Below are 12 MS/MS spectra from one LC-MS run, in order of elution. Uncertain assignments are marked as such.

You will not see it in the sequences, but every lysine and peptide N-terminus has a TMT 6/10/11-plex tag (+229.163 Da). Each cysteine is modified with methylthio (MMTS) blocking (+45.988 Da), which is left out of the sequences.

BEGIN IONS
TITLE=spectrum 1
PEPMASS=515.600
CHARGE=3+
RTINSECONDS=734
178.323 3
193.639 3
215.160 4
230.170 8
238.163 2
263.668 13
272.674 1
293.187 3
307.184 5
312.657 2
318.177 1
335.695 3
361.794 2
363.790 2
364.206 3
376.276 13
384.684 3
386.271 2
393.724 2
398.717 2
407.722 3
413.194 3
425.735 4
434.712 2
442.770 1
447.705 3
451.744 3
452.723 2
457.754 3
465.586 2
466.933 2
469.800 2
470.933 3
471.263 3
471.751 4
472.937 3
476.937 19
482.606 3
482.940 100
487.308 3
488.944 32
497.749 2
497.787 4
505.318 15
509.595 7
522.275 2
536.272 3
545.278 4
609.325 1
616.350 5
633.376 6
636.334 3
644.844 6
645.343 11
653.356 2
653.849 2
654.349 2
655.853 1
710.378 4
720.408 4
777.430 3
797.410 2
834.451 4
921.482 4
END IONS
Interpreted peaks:
  376.276 y1 +K
  505.318 y2 +E
  633.376 y3 +Q
  720.408 y4 +S
  777.430 y5 +G
  834.451 y6 +G
  921.482 y7 +S
  386.271 b1 +R
  193.639 b1++
  312.657 b3++ +AS[+79.9663]
  384.684 b5++ +SG
  413.194 b6++ +G
  487.308 y2-H2O
  616.350 y3-NH3
  263.668 b3-H3PO4++
  307.184 b4-H3PO4++
  335.695 b5-H3PO4++
  364.206 b6-H3PO4++
  407.722 b7-H3PO4++
  447.705 b7-H2O++
  471.751 b8-H3PO4++
  536.272 b9-H3PO4++
  482.940 precursor-H3PO4+++
  509.595 precursor-H2O+++
  230.170 cleaved tag
Top hit: RAS[+79.9663]SGGSQEK
Posterior probability: 0.98
Next best: none found
PTMs: phosphorylation on S3 | Theoretical neutral mass: 1543.7761 Da | Protein: Lysine-specific demethylase 9 (Rsbn1, Q80T69)

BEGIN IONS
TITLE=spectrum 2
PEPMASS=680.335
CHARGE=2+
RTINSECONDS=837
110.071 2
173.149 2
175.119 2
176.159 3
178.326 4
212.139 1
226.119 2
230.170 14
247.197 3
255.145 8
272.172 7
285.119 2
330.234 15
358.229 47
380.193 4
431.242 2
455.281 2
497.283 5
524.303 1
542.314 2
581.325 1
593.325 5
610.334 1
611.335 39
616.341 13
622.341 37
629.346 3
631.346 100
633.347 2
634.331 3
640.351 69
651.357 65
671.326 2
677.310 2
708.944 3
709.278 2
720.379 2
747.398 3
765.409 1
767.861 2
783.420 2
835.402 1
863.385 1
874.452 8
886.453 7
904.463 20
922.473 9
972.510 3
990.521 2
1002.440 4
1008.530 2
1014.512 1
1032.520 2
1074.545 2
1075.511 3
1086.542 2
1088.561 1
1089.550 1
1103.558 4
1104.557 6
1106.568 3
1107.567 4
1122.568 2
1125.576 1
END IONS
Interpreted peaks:
  175.119 y1 +R
  272.172 y2 +P
  497.283 y4 +PQ
  651.357 y6 +PG
  1002.440 y9 +PSS[+79.9663]
  358.229 b1 +Q
  455.281 b2 +P
  542.314 b3 +S
  863.385 b6 +S[+79.9663]PG
  255.145 y2-NH3
  634.331 y6-NH3
  720.379 y7-H3PO4
  904.463 y9-H3PO4
  524.303 b3-H2O
  611.335 b4-H3PO4
  765.409 b6-H3PO4
  990.521 b8-H3PO4
  330.234 a1
  631.346 precursor-H3PO4++
  671.326 precursor-H2O++
  226.119 PQ internal
  380.193 PGPQ internal
  230.170 cleaved tag
Top hit: QPSS[+79.9663]PGPQPR
Posterior probability: 0.99
Next best: none found
PTMs: phosphorylation on S4 | Theoretical neutral mass: 1358.6547 Da | Protein: Alpha-1-syntrophin (Snta1, Q61234)

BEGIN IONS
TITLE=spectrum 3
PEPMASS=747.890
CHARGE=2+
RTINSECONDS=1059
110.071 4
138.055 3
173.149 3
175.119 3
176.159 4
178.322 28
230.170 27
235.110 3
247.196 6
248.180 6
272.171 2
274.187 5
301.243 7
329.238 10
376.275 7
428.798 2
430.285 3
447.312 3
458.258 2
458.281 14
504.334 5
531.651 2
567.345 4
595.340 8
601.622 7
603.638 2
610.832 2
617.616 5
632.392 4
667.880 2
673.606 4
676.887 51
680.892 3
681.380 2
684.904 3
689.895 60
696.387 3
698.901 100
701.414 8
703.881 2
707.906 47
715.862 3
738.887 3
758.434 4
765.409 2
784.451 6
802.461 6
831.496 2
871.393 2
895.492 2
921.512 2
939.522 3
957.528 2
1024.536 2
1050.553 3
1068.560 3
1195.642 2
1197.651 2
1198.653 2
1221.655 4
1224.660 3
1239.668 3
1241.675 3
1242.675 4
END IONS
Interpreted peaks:
  376.275 y1 +K
  447.312 y2 +A
  504.334 y3 +G
  632.392 y4 +Q
  329.238 b1 +V
  458.281 b2 +E
  595.340 b3 +H
  696.387 b4 +T
  701.414 y5-H3PO4
  802.461 y6-H3PO4
  939.522 y7-H3PO4
  1068.560 y8-H3PO4
  765.409 b5-H3PO4
  301.243 a1
  430.285 a2
  567.345 a3
  698.901 precursor-H3PO4++
  738.887 precursor-H2O++
  110.071 imm H
  230.170 cleaved tag
Top hit: VEHTS[+79.9663]QGAK
Posterior probability: 0.99
Next best: none found
PTMs: phosphorylation on S5 | Theoretical neutral mass: 1493.7645 Da

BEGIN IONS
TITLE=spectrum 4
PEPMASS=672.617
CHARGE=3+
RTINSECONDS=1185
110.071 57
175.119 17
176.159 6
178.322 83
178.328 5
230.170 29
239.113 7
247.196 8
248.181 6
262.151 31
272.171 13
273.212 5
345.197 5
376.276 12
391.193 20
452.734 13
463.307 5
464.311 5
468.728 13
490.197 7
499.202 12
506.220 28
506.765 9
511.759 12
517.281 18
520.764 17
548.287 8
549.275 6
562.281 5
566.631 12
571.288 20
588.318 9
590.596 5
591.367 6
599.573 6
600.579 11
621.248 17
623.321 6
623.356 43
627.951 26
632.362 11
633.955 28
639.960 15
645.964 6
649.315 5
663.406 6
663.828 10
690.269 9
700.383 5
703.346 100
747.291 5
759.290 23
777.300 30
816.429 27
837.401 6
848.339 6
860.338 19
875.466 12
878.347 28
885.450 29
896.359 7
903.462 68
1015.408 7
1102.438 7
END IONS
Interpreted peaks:
  175.119 y1 +R
  262.151 y2 +S
  391.193 y3 +E
  506.220 y4 +D
  621.248 y5 +D
  517.281 b3 +TGE
  588.318 b4 +A
  703.346 b5 +D
  816.429 b6 +L
  903.462 b7 +S
  520.764 b8++ +H
  571.288 b9++ +T
  690.269 y6-H3PO4
  777.300 y7-H3PO4
  878.347 y8-H3PO4
  1015.408 y9-H3PO4
  1102.438 y10-H3PO4
  885.450 b7-H2O
  511.759 b8-H2O++
  562.281 b9-H2O++
  649.315 b11-H3PO4++
  875.466 a7
  639.960 precursor-H3PO4+++
  239.113 HT internal
  110.071 imm H
  230.170 cleaved tag
Top hit: TGEADLSHTSS[+79.9663]DDESR
Posterior probability: 0.90
Next best: TGEADLSHTS[+79.9663]SDDESR - 0.05
PTMs: phosphorylation on S11 | Theoretical neutral mass: 2014.8320 Da | Protein: Obscurin (Obscn, A2AAJ9)

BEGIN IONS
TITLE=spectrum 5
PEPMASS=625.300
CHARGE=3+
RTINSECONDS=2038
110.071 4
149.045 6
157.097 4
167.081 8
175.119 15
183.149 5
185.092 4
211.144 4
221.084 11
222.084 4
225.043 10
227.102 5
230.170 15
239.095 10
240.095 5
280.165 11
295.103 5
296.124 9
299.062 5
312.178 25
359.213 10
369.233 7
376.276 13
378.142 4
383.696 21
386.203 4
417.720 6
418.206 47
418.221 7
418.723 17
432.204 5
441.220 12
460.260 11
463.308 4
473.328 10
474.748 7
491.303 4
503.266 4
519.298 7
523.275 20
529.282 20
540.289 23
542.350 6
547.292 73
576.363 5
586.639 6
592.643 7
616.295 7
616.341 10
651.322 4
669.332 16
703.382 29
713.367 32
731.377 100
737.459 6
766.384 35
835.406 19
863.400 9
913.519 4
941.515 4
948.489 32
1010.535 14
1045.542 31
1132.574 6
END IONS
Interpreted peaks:
  175.119 y1 +R
  312.178 y2 +H
  441.220 y3 +E
  540.289 y4 +V
  669.332 y5 +E
  766.384 y6 +P
  383.696 y6++
  359.213 b1 +E
  460.260 b2 +T
  547.292 b3 +S
  731.377 b5 +PS
  941.515 b7 +PL
  651.322 y5-H2O
  835.406 y7-H3PO4
  418.206 y7-H3PO4++
  948.489 y8-H3PO4
  474.748 y8-H3PO4++
  1045.542 y9-H3PO4
  523.275 y9-H3PO4++
  1132.574 y10-H3PO4
  529.282 b3-H2O
  713.367 b5-H2O
  1010.535 b8-H3PO4
  519.298 a3
  703.382 a5
  913.519 a7
  592.643 precursor-H3PO4+++
  157.097 SP-CO internal
  167.081 SP-H2O internal
  183.149 PL-CO internal
  185.092 SP internal
  211.144 PL internal
  227.102 PE internal
  378.142 PLS[+79.9663] internal
  110.071 imm H
  230.170 cleaved tag
Top hit: ETSPSPLS[+79.9663]PEVEHR
Posterior probability: 0.99
Next best: none found
PTMs: phosphorylation on S8 | Theoretical neutral mass: 1872.8822 Da | Protein: Cardiomyopathy-associated protein 5 (Cmya5, Q70KF4)

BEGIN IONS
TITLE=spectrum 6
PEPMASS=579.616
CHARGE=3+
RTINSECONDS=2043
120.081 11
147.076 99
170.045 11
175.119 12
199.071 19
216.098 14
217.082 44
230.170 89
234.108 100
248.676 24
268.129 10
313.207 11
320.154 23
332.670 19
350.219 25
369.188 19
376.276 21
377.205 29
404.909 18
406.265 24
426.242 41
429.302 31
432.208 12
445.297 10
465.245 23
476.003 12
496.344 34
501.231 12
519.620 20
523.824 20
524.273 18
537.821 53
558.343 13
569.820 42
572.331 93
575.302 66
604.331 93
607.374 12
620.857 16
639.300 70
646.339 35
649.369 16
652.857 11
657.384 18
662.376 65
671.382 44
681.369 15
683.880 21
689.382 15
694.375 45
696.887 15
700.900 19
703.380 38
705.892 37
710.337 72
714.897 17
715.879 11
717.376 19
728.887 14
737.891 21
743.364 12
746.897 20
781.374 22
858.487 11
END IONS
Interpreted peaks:
  147.076 y1 +Q
  234.108 y2 +S
  432.208 y4 +PT
  377.205 b1 +M[+15.9949]
  524.273 b2 +F
  639.300 b3 +D
  710.337 b4 +A
  781.374 b5 +A
  569.820 b6++ +K
  216.098 y2-H2O
  217.082 y2-NH3
  501.231 y5-H3PO4
  858.487 y6-H3PO4
  575.302 b3-CH4SO
  646.339 b4-CH4SO
  717.376 b5-CH4SO
  604.331 b7-H3PO4++
  652.857 b8-H3PO4++
  703.380 b9-H3PO4++
  743.364 b9-H2O++
  746.897 b10-H3PO4++
  120.081 imm F
  230.170 cleaved tag
Top hit: M[+15.9949]FDAAKS[+79.9663]PTSQ
Posterior probability: 0.99
Next best: none found
PTMs: oxidation on M1 and phosphorylation on S7 | Theoretical neutral mass: 1735.8258 Da | Protein: Troponin I, slow skeletal muscle (Tnni1, Q9WUZ5)

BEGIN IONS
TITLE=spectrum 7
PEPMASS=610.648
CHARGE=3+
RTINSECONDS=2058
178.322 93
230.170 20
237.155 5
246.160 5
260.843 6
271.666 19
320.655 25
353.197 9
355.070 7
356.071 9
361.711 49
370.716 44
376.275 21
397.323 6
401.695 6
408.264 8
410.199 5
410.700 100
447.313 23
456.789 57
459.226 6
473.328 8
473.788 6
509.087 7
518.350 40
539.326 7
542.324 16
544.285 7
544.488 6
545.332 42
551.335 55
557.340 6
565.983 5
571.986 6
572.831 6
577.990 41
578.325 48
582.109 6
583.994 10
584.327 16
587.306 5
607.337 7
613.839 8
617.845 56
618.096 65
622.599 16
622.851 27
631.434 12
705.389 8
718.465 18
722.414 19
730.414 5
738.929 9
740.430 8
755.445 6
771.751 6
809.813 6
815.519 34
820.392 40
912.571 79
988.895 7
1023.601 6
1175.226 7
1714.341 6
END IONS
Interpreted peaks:
  376.275 y1 +K
  447.313 y2 +A
  518.350 y3 +A
  631.434 y4 +I
  718.465 y5 +S
  815.519 y6 +P
  408.264 y6++
  912.571 y7 +P
  456.789 y7++
  237.155 b2++ +SR
  320.655 b3++ +S[+79.9663]
  587.306 y9-NH3++
  542.324 b3-H3PO4
  271.666 b3-H3PO4++
  820.392 b5-H3PO4
  410.700 b5-H3PO4++
  459.226 b6-H3PO4++
  577.990 precursor-H3PO4+++
  230.170 cleaved tag
  578.325 precursor-H3PO4+++ iso1
Top hit: SRS[+79.9663]PT[+79.9663]PPSIAAK
Posterior probability: 0.90
Next best: S[+79.9663]RSPT[+79.9663]PPSIAAK - 0.05
PTMs: phosphorylation on S3 and phosphorylation on T5 | Theoretical neutral mass: 1828.9255 Da | Protein: Titin (Ttn, A2ASS6)

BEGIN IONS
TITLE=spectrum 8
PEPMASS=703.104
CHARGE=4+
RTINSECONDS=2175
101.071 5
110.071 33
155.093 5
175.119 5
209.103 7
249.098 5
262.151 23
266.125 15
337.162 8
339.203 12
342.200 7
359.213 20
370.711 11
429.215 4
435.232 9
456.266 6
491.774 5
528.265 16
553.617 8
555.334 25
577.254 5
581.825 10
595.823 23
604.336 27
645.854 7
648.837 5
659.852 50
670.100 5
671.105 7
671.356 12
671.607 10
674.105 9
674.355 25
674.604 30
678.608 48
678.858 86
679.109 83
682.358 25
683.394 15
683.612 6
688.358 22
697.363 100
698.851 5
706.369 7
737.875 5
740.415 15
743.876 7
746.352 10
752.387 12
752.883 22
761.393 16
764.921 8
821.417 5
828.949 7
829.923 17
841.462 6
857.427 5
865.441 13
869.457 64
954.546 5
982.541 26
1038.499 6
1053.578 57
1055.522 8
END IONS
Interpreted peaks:
  175.119 y1 +R
  262.151 y2 +S
  577.254 y10++
  746.352 y13++ +PLQ
  359.213 b1 +E
  456.266 b2 +P
  555.334 b3 +V
  683.394 b4 +Q
  740.415 b5 +G
  869.457 b6 +E
  982.541 b7 +I
  1053.578 b8 +A
  595.823 b9++ +H
  659.852 b10++ +Q
  764.921 b12++ +PL
  828.949 b13++ +Q
  857.427 y8-H3PO4
  429.215 y8-H3PO4++
  1055.522 y10-H3PO4
  528.265 y10-H3PO4++
  648.837 y12-H3PO4++
  697.363 y13-H3PO4++
  761.393 y14-H3PO4++
  829.923 y15-H3PO4++
  865.441 y16-H3PO4++
  841.462 a6
  954.546 a7
  678.608 precursor-H3PO4++++
  698.851 precursor-NH3++++
  209.103 AH internal
  266.125 HQ internal
  337.162 AHQ internal
  339.203 QPL internal
  101.071 imm Q
  110.071 imm H
  678.858 precursor-H3PO4++++ iso1
  679.109 precursor-H3PO4++++ iso2
Top hit: EPVQGEIAHQPLQPTGPS[+79.9663]SRESR
Posterior probability: 0.50
Next best: EPVQGEIAHQPLQPTGPSS[+79.9663]RESR - 0.45
Protein: Histidine-rich calcium-binding protein (Hrc, Q9WVE4)

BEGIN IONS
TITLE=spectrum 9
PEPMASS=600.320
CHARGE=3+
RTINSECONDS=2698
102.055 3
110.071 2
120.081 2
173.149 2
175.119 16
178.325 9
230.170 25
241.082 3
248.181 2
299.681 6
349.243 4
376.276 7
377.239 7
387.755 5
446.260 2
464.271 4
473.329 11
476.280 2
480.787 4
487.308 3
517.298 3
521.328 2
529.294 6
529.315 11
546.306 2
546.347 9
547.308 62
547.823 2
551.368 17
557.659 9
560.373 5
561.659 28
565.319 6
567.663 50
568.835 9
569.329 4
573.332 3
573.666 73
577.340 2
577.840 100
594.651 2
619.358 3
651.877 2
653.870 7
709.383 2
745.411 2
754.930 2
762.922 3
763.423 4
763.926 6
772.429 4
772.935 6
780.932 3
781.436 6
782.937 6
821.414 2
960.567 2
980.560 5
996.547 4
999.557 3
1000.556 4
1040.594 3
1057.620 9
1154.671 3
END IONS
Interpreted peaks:
  175.119 y1 +R
  387.755 y4++ +KLE
  960.567 y6 +GE
  480.787 y6++
  1057.620 y7 +P
  529.315 y7++
  1154.671 y8 +P
  577.840 y8++
  377.239 b1 +F
  464.271 b2 +S
  1040.594 y7-NH3
  568.835 y8-H2O++
  569.329 y8-NH3++
  619.358 y9-H3PO4++
  446.260 b2-H2O
  547.308 b3-H3PO4
  349.243 a1
  567.663 precursor-H3PO4+++
  594.651 precursor-NH3+++
  487.308 EK internal
  102.055 imm E
  120.081 imm F
  230.170 cleaved tag
Top hit: FST[+79.9663]PPGEKLER
Posterior probability: 0.99
Next best: none found
PTMs: phosphorylation on T3 | Theoretical neutral mass: 1797.9432 Da

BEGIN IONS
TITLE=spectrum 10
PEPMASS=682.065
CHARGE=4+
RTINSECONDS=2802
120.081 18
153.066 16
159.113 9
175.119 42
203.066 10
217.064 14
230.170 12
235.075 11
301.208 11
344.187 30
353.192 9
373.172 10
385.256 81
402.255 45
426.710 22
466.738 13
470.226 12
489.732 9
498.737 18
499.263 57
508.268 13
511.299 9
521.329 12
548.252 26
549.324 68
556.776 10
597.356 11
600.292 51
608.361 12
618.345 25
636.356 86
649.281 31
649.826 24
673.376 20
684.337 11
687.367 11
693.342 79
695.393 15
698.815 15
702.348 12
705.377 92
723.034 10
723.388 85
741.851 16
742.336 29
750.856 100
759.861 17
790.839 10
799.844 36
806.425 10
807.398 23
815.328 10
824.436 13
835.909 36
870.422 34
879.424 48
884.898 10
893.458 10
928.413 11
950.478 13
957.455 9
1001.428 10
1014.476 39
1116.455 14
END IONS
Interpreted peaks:
  175.119 y1 +R
  385.256 y3 +PL
  548.252 y10++
  649.281 y12++ +SD
  698.815 y13++ +V
  742.336 y14++ +S
  799.844 y15++ +D
  884.898 y17++ +GL
  928.413 y18++ +S
  301.208 b1 +A
  402.255 b2 +T
  549.324 b3 +F
  636.356 b4 +S
  723.388 b5 +S
  870.422 b6 +M[+15.9949]
  957.455 b7 +S
  1014.476 b8 +G
  511.299 y5-H3PO4
  499.263 y10-H3PO4++
  556.776 y11-H3PO4++
  600.292 y12-H3PO4++
  649.826 y13-H3PO4++
  693.342 y14-H3PO4++
  750.856 y15-H3PO4++
  790.839 y15-H2O++
  807.398 y16-H3PO4++
  835.909 y17-H3PO4++
  879.424 y18-H3PO4++
  618.345 b4-H2O
  705.377 b5-H2O
  806.425 b6-CH4SO
  893.458 b7-CH4SO
  950.478 b8-CH4SO
  521.329 a3
  608.361 a4
  695.393 a5
  203.066 DS internal
  217.064 SM[+15.9949]-H2O internal
  235.075 SM[+15.9949] internal
  373.172 SGLD internal
  120.081 imm F
  230.170 cleaved tag
Top hit: ATFSSM[+15.9949]SGLDSVSDSGEGRGS[+79.9663]PLR
Posterior probability: 0.90
Next best: ATFSSM[+15.9949]SGLDSVSDS[+79.9663]GEGRGSPLR - 0.05
PTMs: oxidation on M6 and phosphorylation on S21 | Theoretical neutral mass: 2724.2265 Da | Protein: LIM domain only 7 (Lmo7, A0AAQ4VMW3)

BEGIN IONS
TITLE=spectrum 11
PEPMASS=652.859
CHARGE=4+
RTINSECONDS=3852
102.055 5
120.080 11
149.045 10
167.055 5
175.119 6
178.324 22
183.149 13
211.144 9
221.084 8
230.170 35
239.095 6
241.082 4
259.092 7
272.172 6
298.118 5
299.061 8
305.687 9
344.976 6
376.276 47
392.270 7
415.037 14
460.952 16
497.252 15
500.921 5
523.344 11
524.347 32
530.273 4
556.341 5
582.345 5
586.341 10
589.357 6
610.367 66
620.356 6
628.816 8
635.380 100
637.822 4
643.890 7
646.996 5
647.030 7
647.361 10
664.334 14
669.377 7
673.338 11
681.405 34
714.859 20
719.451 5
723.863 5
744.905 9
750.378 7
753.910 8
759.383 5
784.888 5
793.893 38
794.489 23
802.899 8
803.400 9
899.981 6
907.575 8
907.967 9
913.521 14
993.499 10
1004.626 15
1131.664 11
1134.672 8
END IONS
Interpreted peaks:
  175.119 y1 +R
  272.172 y2 +P
  610.367 y5 +PLQ
  305.687 y5++
  681.405 y6 +A
  794.489 y7 +L
  907.575 y8 +L
  1004.626 y9 +P
  993.499 b6
  497.252 b6++
  637.822 b9++ +PPS
  673.338 b10++ +A
  723.863 b11++ +T
  759.383 b12++ +A
  802.899 b13++ +S
  907.967 b15++ +PL
  556.341 b3-H3PO4
  628.816 b9-H2O++
  664.334 b10-H2O++
  714.859 b11-H2O++
  750.378 b12-H2O++
  753.910 b13-H3PO4++
  793.893 b13-H2O++
  183.149 PL-CO internal
  211.144 PL internal
  102.055 imm E
  230.170 cleaved tag
  803.400 b13++ iso1
Top hit: TRS[+79.9663]EPLPPSATASPLLAPLQPR
Posterior probability: 0.75
Next best: T[+79.9663]RSEPLPPSATASPLLAPLQPR - 0.20

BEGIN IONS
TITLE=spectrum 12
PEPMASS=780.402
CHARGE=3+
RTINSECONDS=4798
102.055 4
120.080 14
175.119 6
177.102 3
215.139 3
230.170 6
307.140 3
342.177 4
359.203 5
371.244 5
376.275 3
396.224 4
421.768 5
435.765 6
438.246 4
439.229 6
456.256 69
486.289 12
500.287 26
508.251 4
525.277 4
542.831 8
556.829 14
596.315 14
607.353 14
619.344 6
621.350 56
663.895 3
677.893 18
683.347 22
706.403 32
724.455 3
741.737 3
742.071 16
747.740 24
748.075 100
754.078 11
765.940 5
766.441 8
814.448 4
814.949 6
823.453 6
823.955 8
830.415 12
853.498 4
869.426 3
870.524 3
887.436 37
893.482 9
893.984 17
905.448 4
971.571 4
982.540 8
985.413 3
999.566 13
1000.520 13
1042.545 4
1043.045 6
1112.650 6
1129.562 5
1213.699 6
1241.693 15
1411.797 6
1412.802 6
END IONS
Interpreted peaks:
  175.119 y1 +R
  359.203 y3 +PS
  456.256 y4 +P
  985.413 y9
  371.244 b4++
  870.524 b5 +E
  435.765 b5++
  999.566 b6 +E
  500.287 b6++
  1112.650 b7 +L
  556.829 b7++
  1241.693 b8 +E
  621.350 b8++
  677.893 b9++ +L
  1411.797 b10 +G
  706.403 b10++
  823.453 b12++ +FS
  342.177 y3-NH3
  438.246 y4-H2O
  439.229 y4-NH3
  525.277 y5-H3PO4
  596.315 y6-H3PO4
  683.347 y7-H3PO4
  830.415 y8-H3PO4
  887.436 y9-H3PO4
  1000.520 y10-H3PO4
  1129.562 y11-H3PO4
  724.455 b4-NH3
  853.498 b5-NH3
  982.540 b6-NH3
  814.448 b12-H2O++
  893.482 b14-H3PO4++
  971.571 a6
  1213.699 a8
  747.740 precursor-H3PO4+++
  102.055 imm E
  120.080 imm F
  230.170 cleaved tag
  814.949 b12-H2O++ iso1
  823.955 b12++ iso1
  893.984 b14-H3PO4++ iso1
  1412.802 b10 iso1
Top hit: LRLEEELELGFSAS[+79.9663]PPSR
Posterior probability: 0.99
Next best: none found
PTMs: phosphorylation on S14 | Theoretical neutral mass: 2338.1773 Da | Protein: Titin (Ttn, A2ASS6)

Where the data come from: Source organism: Mus musculus. Conditions of this sample: strain: C57BL/6J; material: quadriceps muscle; extract: TiO2 phosphopeptide enrichment (acetyl-lysine flow-through); sex: male; mixed groups: young, aged, aged + Corylin, pooled reference. Digested with trypsin. Run on Orbitrap Fusion Lumos.